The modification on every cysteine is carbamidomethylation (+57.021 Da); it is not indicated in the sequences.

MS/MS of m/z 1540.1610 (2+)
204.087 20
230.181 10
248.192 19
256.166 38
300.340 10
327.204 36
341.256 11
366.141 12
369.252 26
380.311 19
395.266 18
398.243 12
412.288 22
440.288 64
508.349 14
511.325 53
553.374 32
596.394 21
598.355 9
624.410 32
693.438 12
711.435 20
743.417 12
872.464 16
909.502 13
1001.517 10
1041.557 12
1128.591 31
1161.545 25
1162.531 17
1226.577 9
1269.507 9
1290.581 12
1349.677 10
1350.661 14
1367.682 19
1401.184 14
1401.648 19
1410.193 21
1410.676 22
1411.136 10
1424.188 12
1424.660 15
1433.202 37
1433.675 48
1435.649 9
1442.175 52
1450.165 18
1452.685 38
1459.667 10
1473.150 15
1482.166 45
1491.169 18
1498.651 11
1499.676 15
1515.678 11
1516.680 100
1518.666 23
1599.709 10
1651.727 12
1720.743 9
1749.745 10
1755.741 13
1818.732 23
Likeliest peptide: LAALALASSENSSS(+79.97)T(+79.97)PEECEEM(+15.99)SEK(+4.03)PK(+4.03) - 40% or LAALALASSENSS(+79.97)ST(+79.97)PEECEEM(+15.99)SEK(+4.03)PK(+4.03) - 35% or LAALALASSENS(+79.97)SST(+79.97)PEECEEM(+15.99)SEK(+4.03)PK(+4.03) - 10% or LAALALASSENSS(+79.97)S(+79.97)TPEECEEM(+15.99)SEK(+4.03)PK(+4.03) - 5%
Protein match: Nucleolar protein 56 (NOP56, O00567); Protein's organism: Homo sapiens; Measured neutral mass: 3078.307 Da
Explained peaks for the first candidate:
204.087 20 ?
230.181 10 y2-H2O
248.192 19 y2
256.166 38 b3
300.340 10 ?
327.204 36 AALA internal
341.256 11 a4
366.141 12 ?
369.252 26 b4
380.311 19 y3
395.266 18 ?
398.243 12 ?
412.288 22 ?
440.288 64 b5
508.349 14 ?
511.325 53 ?
553.374 32 b6
596.394 21 y5
598.355 9 ?
624.410 32 b7
693.438 12 b8-H2O
711.435 20 b8
743.417 12 y6
872.464 16 y7
909.502 13 b10-H2O
1001.517 10 y8
1041.557 12 b11
1128.591 31 b12
1161.545 25 y9
1162.531 17 ?
1226.577 9 y10-CH4SO
1269.507 9 ?
1290.581 12 y10
1349.677 10 ?
1350.661 14 ?
1367.682 19 ?
1401.184 14 ?
1401.648 19 ?
1410.193 21 ?
1410.676 22 ?
1411.136 10 ?
1424.188 12 ?
1424.660 15 ?
1433.202 37 ?
1433.675 48 ?
1435.649 9 ?
1442.175 52 ?
1450.165 18 ?
1452.685 38 y12-CH4SO
1459.667 10 ?
1473.150 15 ?
1482.166 45 ?
1491.169 18 precursor-H3PO4^2+
1498.651 11 y12-H2O
1499.676 15 ?
1515.678 11 ?
1516.680 100 y12
1518.666 23 ?
1599.709 10 y13-H3PO4
1651.727 12 ?
1720.743 9 ?
1749.745 10 ?
1755.741 13 ?
1818.732 23 ?

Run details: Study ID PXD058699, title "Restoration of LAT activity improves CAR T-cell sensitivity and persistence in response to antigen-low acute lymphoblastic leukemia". Source organism: Homo sapiens. Experimental condition: strain: Jurkat (CD22BBz CAR clone) co-incubated with NALM6; material: cells; time: 15 min co-incubation; extract: phosphopeptides (TiO2 and Fe-NTA enrichment); fraction: high pH fraction 11. Protease used: trypsin. The mass spectrometer used was Q Exactive HF-X, with HCD as the fragmentation method.